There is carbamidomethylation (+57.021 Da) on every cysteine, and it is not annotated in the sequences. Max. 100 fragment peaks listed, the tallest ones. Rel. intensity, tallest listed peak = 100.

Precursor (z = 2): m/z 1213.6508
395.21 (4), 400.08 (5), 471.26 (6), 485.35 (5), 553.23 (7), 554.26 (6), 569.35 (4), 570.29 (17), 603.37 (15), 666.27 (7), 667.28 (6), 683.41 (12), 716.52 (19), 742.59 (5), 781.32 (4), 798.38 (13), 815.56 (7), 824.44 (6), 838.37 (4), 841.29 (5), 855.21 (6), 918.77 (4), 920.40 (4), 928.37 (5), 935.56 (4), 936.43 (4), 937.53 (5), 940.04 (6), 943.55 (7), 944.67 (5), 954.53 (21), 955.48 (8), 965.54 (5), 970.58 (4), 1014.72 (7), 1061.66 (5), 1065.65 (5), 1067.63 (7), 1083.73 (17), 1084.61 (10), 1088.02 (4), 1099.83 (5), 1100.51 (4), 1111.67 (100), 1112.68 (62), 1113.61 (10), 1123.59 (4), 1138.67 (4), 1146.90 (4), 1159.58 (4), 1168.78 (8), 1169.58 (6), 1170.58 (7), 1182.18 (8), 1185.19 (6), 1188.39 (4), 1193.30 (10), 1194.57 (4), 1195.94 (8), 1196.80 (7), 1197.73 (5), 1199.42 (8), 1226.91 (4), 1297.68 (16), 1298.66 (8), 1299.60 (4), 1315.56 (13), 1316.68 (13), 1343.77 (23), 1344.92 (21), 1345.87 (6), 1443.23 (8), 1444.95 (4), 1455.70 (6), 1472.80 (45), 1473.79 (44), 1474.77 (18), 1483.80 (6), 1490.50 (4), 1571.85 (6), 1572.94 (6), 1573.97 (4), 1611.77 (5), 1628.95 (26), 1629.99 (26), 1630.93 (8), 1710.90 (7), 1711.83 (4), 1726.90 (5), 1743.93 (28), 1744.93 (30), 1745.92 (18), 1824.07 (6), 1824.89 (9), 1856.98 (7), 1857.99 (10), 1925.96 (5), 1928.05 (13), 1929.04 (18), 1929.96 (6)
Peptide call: NGDIVAIDGVEMTPAQVLTQLNK, probability 99%
Formula: C104H176N28O36S | Calculated mass: 2425.2523 Da | Error: +14.3 ppm | Explained intensity: 67% | Cleavages seen: 14 of 22 | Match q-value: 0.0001 | Observed mass: 2425.287 Da | Order not shown by the fragments: N1-I4, M12-T13, T19-K23
Peak labels: b4 (400.08) | a5 (471.26) | y4-NH3 (485.35) | b6-NH3 (553.23) | b6 (570.29) | y5 (603.37) | b7 (683.41) | y6 (716.52) | b8-NH3 (781.32) | b8 (798.38) | y7 (815.56) | b9-NH3 (838.37) | b10-H2O (936.43) | b10-NH3 (937.53) | y8 (943.55) | y8 13C (944.67) | b10 (954.53) | b10 13C (955.48) | y9 (1014.72) | b11-H2O (1065.65) | y10 (1111.67) | y10 13C (1112.68) | b13-H2O (1297.68) | b13 (1315.56) | b13 13C (1316.68) | y12 (1343.77) | y12 13C (1344.92) | y13 (1472.80) | y13 13C (1473.79) | b15 (1483.80) | y14 (1571.85) | y14 13C (1572.94) | b16 (1611.77) | y15 (1628.95) | y15 13C (1629.99) | b17 (1710.90) | b17 13C (1711.83) | y16-NH3 (1726.90) | y16 (1743.93) | y16 13C (1744.93) | b18 (1824.07) | b18 13C (1824.89) | y17 (1856.98) | y18 (1928.05) | y18 13C (1929.04)

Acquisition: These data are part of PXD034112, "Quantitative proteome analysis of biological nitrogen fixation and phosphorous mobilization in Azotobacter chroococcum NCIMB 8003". Cells washed in phosphate buffer, sonicated, proteins precipitated with 2D Clean-Up kit, resuspended in urea buffer; label-free LC-MS/MS on Orbitrap Fusion. Sample details: organism: Azotobacter chroococcum; strain: NCIMB 8003; material: cells. Peptides were produced with trypsin as the protease. These are CID spectra acquired on Orbitrap Fusion. Expect fragment mass errors of up to 0.5 m/z.